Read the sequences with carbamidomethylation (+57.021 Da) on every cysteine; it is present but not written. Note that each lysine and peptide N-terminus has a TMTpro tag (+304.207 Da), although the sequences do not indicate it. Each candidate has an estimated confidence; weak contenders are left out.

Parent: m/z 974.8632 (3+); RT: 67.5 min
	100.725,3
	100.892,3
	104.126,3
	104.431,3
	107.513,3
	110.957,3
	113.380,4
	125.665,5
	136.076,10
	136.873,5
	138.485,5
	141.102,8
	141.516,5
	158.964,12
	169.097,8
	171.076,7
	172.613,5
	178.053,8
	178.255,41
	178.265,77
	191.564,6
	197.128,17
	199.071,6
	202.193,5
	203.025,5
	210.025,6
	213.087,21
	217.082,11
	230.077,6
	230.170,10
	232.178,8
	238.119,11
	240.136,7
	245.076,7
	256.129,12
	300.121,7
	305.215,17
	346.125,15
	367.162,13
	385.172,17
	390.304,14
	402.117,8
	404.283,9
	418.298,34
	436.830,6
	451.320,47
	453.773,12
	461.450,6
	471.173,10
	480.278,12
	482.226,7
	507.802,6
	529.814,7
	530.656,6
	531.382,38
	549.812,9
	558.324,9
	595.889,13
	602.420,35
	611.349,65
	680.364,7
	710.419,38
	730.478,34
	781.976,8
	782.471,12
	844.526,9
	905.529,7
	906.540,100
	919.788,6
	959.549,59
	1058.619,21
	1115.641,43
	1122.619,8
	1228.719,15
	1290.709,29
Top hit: IIAQNDVGLSETSPASEPVVCK
Probability: 99%
PTMs: only the fixed ones | Formula: C114[13C]14H214N28[15N]4O42S | Calculated monoisotopic mass: 2921.5665 Da | Precursor mass error: +0.4 ppm | Share of listed intensity explained: 62% | Bond coverage: 15 of 21 | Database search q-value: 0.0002 | Source protein: Titin (Ttn, A2ASS6) | Position in protein: 32193-32214 | Organism: Mus musculus | Order not shown by the fragments: S10-S13, P14-A15, S16-E17, P18-V19
Peak identities: int. PA-CO 141.102; int. PA 169.097; int. PV 197.128; int. SE-H2O 199.071; int. SE 217.082; int. ND 230.077; int. SPA-H2O 238.119; int. SPA 256.129; whole tag 305.215; int. PASE 385.172; a_1 390.304; b_1 418.298; y_1 451.320; y_5++ 453.773; int. PASEP 482.226; b_2 531.382; b_3 602.420; y_2 611.349; y_10-H2O++ 680.364; y_3 710.419; b_4 730.478; b_5 844.526; y_5 906.540; b_6 959.549; b_7 1058.619; b_8 1115.641; y_7 1122.619; b_9 1228.719; y_9 1290.709

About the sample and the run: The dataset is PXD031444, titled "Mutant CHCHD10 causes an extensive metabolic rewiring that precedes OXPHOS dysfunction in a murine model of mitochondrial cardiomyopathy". The sample comes from Mus musculus. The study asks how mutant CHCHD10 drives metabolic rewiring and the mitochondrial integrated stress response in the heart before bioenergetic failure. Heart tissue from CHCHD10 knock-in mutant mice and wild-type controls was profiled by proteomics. Experimental condition: material: heart. The peptides come from proteins digested with trypsin. Fragment spectra were generated by HCD and measured on Orbitrap Fusion Lumos.